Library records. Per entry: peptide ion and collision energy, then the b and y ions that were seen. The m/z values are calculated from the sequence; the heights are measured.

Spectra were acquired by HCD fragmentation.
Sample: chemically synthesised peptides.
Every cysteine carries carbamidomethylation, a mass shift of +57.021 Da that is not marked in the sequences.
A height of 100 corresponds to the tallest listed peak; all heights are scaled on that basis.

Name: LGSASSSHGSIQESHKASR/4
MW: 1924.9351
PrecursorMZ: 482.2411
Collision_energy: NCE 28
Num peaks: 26
171.113 17 b2
175.119 1 y1
258.145 2 b3
299.675 4 y5++
333.188 3 y3
343.191 7 y6++
446.229 5 y12+++
461.283 5 y4
475.239 1 y13+++
504.250 5 y14+++
533.261 22 y15+++
556.940 16 y16+++
571.799 3 y10++
585.951 46 y17+++
598.342 1 y5
600.310 18 y11++
604.958 100 y18+++
668.839 10 y12++
685.374 4 y6
712.355 8 y13++
755.871 9 y14++
799.388 12 y15++
814.417 3 y7
834.906 4 y16++
878.422 2 y17++
906.933 4 y18++

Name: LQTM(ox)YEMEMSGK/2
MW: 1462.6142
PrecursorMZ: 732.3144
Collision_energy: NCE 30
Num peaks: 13
147.113 7 y1
204.134 19 y2
242.150 84 b2
291.166 35 y3
343.198 14 b3
422.207 39 y4
551.249 28 y5
611.743 6 y10++
682.290 48 y6
811.332 48 y7
974.396 90 y8
1121.431 26 y9
1222.479 100 y10

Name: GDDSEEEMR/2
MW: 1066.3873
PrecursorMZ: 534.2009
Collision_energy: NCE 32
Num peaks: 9
173.056 61 b2
175.119 25 y1
288.083 30 b3
306.159 50 y2
435.202 38 y3
564.245 100 y4
693.287 80 y5
780.319 94 y6
895.346 74 y7

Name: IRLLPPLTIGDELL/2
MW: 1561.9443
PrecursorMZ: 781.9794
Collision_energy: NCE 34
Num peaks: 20
132.102 9 y1
245.186 24 y2
270.192 10 b2
383.277 15 b3
402.279 3 b7++
452.803 18 b8++
496.361 100 b4
509.345 4 b9++
537.855 4 b10++
593.413 11 b5
595.369 5 b11++
659.890 8 b12++
803.550 41 b7
904.598 43 b8
970.546 2 y9
1017.682 16 b9
1067.598 14 y10
1074.703 9 b10
1189.730 39 b11
1318.773 32 b12

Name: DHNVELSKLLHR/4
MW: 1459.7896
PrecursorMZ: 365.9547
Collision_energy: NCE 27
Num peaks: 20
156.593 2 y2++
175.119 28 y1
251.829 3 y6+++
253.093 76 b2
269.677 3 y4++
289.524 5 y7+++
298.127 1 b5++
312.178 33 y2
333.724 25 y5++
367.136 100 b3
377.240 81 y6++
425.262 64 y3
433.782 61 y7++
466.204 72 b4
498.303 13 y8++
538.346 89 y4
595.247 24 b5
666.441 15 y5
708.331 1 b6
753.473 17 y6

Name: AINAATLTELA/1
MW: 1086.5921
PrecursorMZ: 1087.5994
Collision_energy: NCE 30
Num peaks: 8
185.128 15 b2
299.171 100 b3
370.208 98 b4
441.246 56 b5
542.293 87 b6
655.377 33 b7
756.425 12 b8
885.468 17 b9

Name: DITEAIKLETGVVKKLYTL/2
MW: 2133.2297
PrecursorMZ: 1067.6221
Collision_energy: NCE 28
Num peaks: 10
530.246 40 b5
637.392 20 y5
643.330 20 b6
765.487 10 y6
813.477 40 b15++
870.019 70 b16++
884.509 20 b8
951.551 100 b17++
1002.075 70 b18++
1013.551 10 b9

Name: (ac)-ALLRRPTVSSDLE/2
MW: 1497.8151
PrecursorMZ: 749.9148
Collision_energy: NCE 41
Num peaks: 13
148.060 19 y1
227.139 35 b2
261.145 17 y2
340.223 9 b3
425.767 5 b7++
475.301 2 b8++
496.324 10 b4
518.817 4 b9++
562.333 6 b10++
619.846 100 b11++
652.425 5 b5
676.388 3 b12++
1003.505 2 y9

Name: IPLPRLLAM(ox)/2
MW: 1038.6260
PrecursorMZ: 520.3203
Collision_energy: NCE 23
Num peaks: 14
166.053 7 y1
211.144 21 b2
237.090 6 y2
324.228 13 b3
358.710 1 y6++
415.252 8 y7++
437.797 1 b8++
463.778 100 y8++
690.466 2 b6
716.412 36 y6
803.550 4 b7
829.496 15 y7
874.587 5 b8
926.549 10 y8

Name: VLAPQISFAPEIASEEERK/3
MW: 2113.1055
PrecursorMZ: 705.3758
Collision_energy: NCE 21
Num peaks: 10
213.160 39 b2
284.197 26 b3
622.392 4 b6
703.352 4 y12++
746.868 17 y13++
803.410 13 y14++
867.439 7 y15++
915.965 100 y16++
951.484 46 y17++
1008.026 2 y18++

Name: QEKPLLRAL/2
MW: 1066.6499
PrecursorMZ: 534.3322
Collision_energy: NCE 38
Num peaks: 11
132.102 2 y1
258.108 2 b2
341.734 4 y6++
359.240 4 y3
405.782 2 y7++
468.785 4 b8++
472.324 9 y4
585.408 9 y5
682.461 100 y6
810.556 20 y7
939.599 3 y8

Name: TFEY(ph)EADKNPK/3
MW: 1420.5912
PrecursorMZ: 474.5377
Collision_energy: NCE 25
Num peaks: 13
147.113 2 y1
244.166 7 y2
249.123 10 b2
336.687 2 y6++
358.208 3 y3
486.303 6 y4
522.724 15 y8++
587.245 100 y9++
601.330 4 y5
660.779 56 y10++
672.367 3 y6
801.410 3 y7
1044.440 2 y8